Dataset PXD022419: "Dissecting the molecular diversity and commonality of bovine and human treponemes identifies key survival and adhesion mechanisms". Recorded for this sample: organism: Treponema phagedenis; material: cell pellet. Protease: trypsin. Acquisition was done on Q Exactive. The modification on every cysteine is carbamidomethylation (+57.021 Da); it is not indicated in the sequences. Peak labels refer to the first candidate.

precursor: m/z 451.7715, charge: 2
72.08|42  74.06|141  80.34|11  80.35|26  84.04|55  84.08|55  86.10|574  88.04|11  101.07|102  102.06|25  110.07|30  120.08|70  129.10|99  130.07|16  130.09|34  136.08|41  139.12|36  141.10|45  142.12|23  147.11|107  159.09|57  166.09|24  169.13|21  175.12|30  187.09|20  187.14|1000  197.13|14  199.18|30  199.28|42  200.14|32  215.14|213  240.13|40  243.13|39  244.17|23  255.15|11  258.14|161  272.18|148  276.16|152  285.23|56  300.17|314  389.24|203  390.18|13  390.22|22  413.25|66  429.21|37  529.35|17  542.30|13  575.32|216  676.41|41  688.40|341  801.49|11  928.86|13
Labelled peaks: {"y1+": 147.11, "y2+": 276.16, "y3+": 389.24, "y4+": 575.32, "y5+": 688.40, "y6+": 801.49, "b2+": 215.14, "y1-H2O+": 129.10, "y1-NH3+": 130.09, "y2-H2O+": 258.14, "b2-H2O+": 197.13, "a1+": 74.06, "a2+": 187.14, "int. IE": 243.13, "int. LW-CO": 272.18, "int. LW": 300.17, "int. LLW": 413.25, "int. WIE": 429.21, "int. LWIE": 542.30, "immonium E-H2O": 84.04, "immonium K-NH3": 84.08, "immonium L/I": 86.10, "immonium E": 102.06, "immonium W": 159.09}
Peptide candidates:
1. TLLWIEK	99%
Modifications: none | Molecular formula: C44H71N9O11 | Matched intensity: 82% | Backbone bonds with an ion: 6 of 6 | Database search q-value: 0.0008 | Order taken from the database: none